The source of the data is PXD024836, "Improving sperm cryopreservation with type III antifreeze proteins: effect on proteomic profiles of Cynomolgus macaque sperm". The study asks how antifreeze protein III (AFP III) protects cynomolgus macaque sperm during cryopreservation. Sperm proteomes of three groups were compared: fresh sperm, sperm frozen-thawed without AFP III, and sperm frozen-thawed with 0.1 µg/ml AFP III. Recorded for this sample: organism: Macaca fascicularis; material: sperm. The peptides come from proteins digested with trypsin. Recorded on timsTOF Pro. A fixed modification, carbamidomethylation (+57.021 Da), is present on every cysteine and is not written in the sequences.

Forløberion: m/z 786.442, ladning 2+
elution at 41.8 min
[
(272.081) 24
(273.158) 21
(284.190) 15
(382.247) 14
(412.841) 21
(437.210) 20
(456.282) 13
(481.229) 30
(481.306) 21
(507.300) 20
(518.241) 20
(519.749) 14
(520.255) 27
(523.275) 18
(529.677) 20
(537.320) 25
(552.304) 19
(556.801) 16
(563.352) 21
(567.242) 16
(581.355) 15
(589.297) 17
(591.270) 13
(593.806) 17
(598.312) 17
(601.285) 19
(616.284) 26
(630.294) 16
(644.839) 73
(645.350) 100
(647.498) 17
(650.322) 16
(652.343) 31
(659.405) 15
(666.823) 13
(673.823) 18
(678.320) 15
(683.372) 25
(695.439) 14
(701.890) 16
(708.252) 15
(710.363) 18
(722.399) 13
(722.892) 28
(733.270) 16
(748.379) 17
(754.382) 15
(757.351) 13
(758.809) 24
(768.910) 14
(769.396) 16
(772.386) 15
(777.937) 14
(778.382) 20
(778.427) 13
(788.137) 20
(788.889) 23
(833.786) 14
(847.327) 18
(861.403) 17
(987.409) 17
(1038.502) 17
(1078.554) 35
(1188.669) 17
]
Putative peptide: GIIPISLPEDHRPK [low]
Precursor neutral mass: 1570.869 Da
Fragment ions: y4 = 537.320; y5 = 652.343; y9 = 1078.554; b6 = 581.355; b6-H2O = 563.352; parent-NH3 2+ = 777.937